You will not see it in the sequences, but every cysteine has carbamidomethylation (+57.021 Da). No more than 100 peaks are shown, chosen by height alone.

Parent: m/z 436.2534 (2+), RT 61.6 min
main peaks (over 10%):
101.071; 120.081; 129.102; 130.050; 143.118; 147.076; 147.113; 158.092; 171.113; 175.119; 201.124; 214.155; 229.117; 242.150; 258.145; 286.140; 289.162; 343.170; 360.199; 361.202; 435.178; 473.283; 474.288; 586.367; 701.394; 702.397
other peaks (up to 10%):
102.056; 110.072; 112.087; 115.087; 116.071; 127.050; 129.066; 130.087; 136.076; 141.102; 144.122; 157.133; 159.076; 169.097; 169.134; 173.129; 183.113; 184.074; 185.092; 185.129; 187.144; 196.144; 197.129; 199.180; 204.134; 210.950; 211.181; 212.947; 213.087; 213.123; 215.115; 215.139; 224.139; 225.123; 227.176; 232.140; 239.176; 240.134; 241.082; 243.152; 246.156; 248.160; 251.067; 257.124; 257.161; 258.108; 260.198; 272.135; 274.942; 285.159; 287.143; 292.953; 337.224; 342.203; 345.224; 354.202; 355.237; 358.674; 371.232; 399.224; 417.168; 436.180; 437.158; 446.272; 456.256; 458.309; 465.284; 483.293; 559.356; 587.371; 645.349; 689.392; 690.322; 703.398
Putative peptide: GIDLIAGGR 0.99
Modified residues: none; Elemental formula: C37H66N12O12; Calculated monoisotopic mass: 870.4923 Da; Precursor mass error: -0.1 ppm; From protein: Large ribosomal subunit protein uL15/eL18 domain-containing protein (D9Q98_009883, A0A9D4YSW6); Position in protein: 2-10; Species: Chlorella vulgaris; Neutral mass: 870.492 Da; Stretches of unproven order: G1-I2
Peak identities: int(AG-CO) = 101.071; immonium R-NH3 = 112.087; int(AG) = 129.066; a2 = 143.118; a2 isotope = 144.122; int(IA-CO) = 157.133; y1-NH3 = 158.092; b2 = 171.113; y1 = 175.119; int(IA) = 185.129; int(LI-CO) = 199.180; int(ID-CO) = 201.124; y2-NH3 = 215.115; int(LI) = 227.176; int(ID) = 229.117; y2 = 232.140; int(IAG) = 242.150; int(IAG) isotope = 243.152; a3 = 258.145; y3-NH3 = 272.135; b3 = 286.140; b3 isotope = 287.143; y3 = 289.162; int(IDL) = 342.203; y4-NH3 = 343.170; int(LIAG) = 355.237; y4 = 360.199; y4 isotope = 361.202; a4 = 371.232; b4 = 399.224; y5-NH3 = 456.256; y5 = 473.283; y5 isotope = 474.288; y6 = 586.367; y6 isotope = 587.371; y7 = 701.394; y7 isotope = 702.397; y7 2nd isotope = 703.398

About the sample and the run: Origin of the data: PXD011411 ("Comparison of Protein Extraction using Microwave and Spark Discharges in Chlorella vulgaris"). Source species: Chlorella vulgaris. Sample conditions: material: whole cells; treatment: spark discharge; extract: pellet; time: directly processed. The peptides result from digestion with trypsin. For these measurements the instrument was Q Exactive and fragmentation was done by HCD.